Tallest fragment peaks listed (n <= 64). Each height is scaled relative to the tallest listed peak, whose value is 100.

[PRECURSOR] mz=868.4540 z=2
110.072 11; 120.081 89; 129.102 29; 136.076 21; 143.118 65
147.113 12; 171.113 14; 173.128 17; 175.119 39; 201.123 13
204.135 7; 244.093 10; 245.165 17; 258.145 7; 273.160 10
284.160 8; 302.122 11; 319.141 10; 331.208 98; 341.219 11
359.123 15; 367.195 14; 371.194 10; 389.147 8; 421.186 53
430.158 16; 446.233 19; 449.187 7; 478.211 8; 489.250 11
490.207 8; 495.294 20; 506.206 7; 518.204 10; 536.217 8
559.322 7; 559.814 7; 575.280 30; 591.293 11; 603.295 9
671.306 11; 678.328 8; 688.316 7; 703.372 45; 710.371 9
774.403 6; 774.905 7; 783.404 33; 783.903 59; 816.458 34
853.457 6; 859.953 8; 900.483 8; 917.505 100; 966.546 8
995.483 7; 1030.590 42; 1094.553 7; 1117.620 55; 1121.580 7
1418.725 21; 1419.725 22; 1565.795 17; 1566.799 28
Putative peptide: GIFN(-nh3)GFSITLKEDGVR
P(correct): 0.65
Peak labels: F immonium (120.081), a2+ (143.118), b2+ (171.113), int SI-CO (173.128), y1+ (175.119), int SI (201.123), int KE (258.145), y3+ (331.208), int N(-nh3)GFS (389.147), y4+ (446.233), y5+ (575.280), b7-H2O+ (688.316), y6+ (703.372), y14-H2O++ (774.403), y14-H2O++ M+1 (774.905), y14++ (783.404), y14++ M+1 (783.903), y7+ (816.458), y8-NH3+ (900.483), y8+ (917.505), y9+ (1030.590), y10+ (1117.620), y13+ (1418.725), y13+ M+1 (1419.725), y14+ (1565.795), y14+ M+1 (1566.799)

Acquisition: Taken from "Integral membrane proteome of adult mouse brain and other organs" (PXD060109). Sampled organism(s): Mus musculus. The sample: genotype: wild type; material: heart; extract: integral membrane fraction (carbonate-extracted); time: adult. The proteins were cleaved with trypsin.